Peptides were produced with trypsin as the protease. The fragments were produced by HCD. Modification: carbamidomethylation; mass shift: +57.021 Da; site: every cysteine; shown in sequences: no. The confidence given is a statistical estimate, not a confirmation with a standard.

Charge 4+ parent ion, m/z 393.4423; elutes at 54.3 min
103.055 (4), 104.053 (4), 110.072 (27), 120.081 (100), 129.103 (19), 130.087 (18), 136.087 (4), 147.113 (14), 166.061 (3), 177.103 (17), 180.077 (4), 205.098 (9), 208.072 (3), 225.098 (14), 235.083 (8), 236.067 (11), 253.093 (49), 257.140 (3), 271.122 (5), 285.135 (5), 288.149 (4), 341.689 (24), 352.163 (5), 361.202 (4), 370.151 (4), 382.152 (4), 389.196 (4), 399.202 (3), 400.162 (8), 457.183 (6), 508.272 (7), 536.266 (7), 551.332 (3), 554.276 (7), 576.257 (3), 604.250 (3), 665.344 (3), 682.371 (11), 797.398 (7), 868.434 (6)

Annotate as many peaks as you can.
104.053 immonium M, 110.072 immonium H, 120.081 immonium F, 129.103 y1-H2O, 130.087 y1-NH3, 147.113 y1, 177.103 FG-CO internal, 205.098 FG internal, 225.098 DH-CO internal, 253.093 DH internal, 257.140 HF-CO internal, 285.135 HF internal, 288.149 MR internal, 341.689 y5++, 352.163 b3, 389.196 MRT internal, 399.202 y6++, 400.162 DHF internal, 457.183 DHFG internal, 536.266 MRTF internal, 551.332 y4, 665.344 y5-NH3, 682.371 y5, 797.398 y6, 868.434 y7

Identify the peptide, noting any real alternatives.
VDHFGFADMRTFK
Estimated probability: 99%

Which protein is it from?
Lysosomal Pro-X carboxypeptidase (Prcp, Q7TMR0), residues 55 to 67.